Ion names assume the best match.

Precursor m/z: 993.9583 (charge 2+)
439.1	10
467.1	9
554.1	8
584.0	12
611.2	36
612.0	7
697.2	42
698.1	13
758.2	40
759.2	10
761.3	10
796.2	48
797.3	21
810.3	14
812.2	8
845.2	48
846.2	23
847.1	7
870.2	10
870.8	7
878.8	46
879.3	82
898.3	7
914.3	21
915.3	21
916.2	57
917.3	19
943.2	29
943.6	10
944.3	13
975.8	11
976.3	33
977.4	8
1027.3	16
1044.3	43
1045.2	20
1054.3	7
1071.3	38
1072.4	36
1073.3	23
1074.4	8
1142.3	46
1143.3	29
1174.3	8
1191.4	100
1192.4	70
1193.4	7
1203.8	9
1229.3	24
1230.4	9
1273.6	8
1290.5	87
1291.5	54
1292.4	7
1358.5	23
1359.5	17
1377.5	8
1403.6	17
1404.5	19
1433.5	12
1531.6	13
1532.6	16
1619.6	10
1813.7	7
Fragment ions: 439.1 [y3+], 554.1 [y4+], 611.2 [y5+], 758.2 [y6+], 845.2 [y7+], 916.2 [y8+], 1044.3 [y9+], 1191.4 [y10+], 1290.5 [y11+], 1403.6 [y12+], 1531.6 [y13+], 879.3 [y15++], 584.0 [b5+], 697.2 [b6+], 796.2 [b7+], 943.2 [b8+], 1071.3 [b9+], 1142.3 [b10+], 1229.3 [b11+], 1433.5 [b13+], 898.3 [y8-H2O+], 1027.3 [y9-NH3+], 1174.3 [y10-NH3+], 1054.3 [b9-NH3+], 1358.5 [b12-H2O+], 612.0 [y5+ isotope], 698.1 [b6+ isotope], 759.2 [y6+ isotope], 797.3 [b7+ isotope], 846.2 [y7+ isotope], 917.3 [y8+ isotope], 1045.2 [y9+ isotope], 1143.3 [b10+ isotope], 1192.4 [y10+ isotope], 1230.4 [b11+ isotope], 1291.5 [y11+ isotope], 1359.5 [b12-H2O+ isotope], 1404.5 [y12+ isotope]
Sequences that fit:
#1 DDPQQIVFQASFGDYTR: 0.99
Modifications: none
Precursor mass error: -5.0 ppm
Bonds covered: 12 of 16
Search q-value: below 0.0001
Neutral mass: 1985.902 Da
Order not fixed by the main ion series: P3-Q4, Y15-R17

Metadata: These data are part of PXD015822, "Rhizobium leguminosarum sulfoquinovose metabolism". Species: Rhizobium cf. leguminosarum. The study examines how Rhizobium leguminosarum metabolises sulfoquinovose by comparing whole-cell proteomes of cultures grown with and without sulfoquinovose. Five biological replicates per growth condition were analysed by label-free quantification. Recorded for this sample: material: whole cell lysate; treatment: sulfoquinovose. The proteins underwent trypsin digestion. The spectra come from LTQ Orbitrap Elite, and fragmentation was by CID. Fragments were measured at unit resolution, so match them within 0.5 m/z.